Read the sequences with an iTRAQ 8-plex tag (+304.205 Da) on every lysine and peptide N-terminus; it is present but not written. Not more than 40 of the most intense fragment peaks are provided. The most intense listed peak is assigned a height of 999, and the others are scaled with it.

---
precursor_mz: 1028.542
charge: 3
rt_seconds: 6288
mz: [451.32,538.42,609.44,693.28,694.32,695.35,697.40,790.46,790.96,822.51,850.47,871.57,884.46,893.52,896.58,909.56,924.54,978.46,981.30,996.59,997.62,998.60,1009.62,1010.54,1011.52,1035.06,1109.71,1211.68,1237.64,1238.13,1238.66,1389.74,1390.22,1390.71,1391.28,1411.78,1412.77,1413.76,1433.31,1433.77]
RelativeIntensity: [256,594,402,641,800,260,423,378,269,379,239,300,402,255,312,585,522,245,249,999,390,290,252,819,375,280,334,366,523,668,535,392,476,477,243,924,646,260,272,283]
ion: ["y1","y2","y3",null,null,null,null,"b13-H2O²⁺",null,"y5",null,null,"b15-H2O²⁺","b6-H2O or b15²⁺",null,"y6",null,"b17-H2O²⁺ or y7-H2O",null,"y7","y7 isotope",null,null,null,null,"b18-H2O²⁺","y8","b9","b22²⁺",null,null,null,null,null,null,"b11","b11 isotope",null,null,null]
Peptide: M[Oxidation]SGDLSSNVTVSVTSSTISSNVASK as its M+1 isotope
Probability correct: 0.75
Also possible: M[Oxidation]SGDLSSN[Deamidated]VTVSVTSSTISSNVASK, probability 0.10; none of these, probability 0.15

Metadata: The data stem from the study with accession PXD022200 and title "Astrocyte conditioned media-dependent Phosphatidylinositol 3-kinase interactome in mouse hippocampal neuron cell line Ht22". Source species: Mus musculus. Recorded for this sample: strain: Ht22; material: cells; extract: PI3K p85 immunoprecipitate; mixed channels: astrocyte conditioned media x3, cell-free media x3, blocking-peptide negative control. Digestion enzyme: trypsin. The measurements used Orbitrap Fusion as the mass spectrometer and CID for fragmentation. Low-resolution MS/MS; allow 0.5 m/z on fragment masses.